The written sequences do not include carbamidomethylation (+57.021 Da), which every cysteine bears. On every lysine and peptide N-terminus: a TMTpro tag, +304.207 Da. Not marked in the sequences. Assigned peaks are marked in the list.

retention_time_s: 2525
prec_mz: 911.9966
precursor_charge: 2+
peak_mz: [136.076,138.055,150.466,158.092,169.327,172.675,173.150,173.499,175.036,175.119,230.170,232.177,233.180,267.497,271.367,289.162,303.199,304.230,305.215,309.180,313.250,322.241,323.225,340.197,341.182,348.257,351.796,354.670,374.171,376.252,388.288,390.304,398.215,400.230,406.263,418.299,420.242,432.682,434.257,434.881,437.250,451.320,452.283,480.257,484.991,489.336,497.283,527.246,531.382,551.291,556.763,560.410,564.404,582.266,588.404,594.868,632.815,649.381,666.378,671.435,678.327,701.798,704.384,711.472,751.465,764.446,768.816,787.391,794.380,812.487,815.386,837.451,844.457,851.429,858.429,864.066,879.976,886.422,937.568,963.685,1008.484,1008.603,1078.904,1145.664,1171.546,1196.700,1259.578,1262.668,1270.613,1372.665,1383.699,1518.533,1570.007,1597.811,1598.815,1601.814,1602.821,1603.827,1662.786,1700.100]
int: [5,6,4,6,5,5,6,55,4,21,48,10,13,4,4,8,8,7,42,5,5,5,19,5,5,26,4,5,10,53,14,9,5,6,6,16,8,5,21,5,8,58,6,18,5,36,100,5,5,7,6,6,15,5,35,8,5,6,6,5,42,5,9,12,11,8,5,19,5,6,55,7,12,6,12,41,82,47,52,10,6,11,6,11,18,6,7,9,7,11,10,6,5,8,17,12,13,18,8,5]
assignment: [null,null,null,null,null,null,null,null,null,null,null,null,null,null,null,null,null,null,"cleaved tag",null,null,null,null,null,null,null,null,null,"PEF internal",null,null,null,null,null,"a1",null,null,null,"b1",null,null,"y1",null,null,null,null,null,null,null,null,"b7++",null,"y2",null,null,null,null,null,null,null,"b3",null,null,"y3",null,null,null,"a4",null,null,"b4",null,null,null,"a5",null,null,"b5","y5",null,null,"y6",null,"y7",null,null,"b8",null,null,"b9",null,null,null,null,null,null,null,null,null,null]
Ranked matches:
1. EEDHAPEFIK [99%]
Mods: only the fixed ones
Monoisotopic mass: 1821.9758 Da
Precursor error: +1.6 ppm
Explained intensity: 30%
Bonds covered: 7 of 9
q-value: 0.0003
Observed mass: 1821.979 Da

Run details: Taxonomy: Rattus norvegicus. Recorded for this sample: material: whole brain. Enzyme used for proteolysis: trypsin. Spectra were acquired by HCD fragmentation; the instrument was Orbitrap Fusion.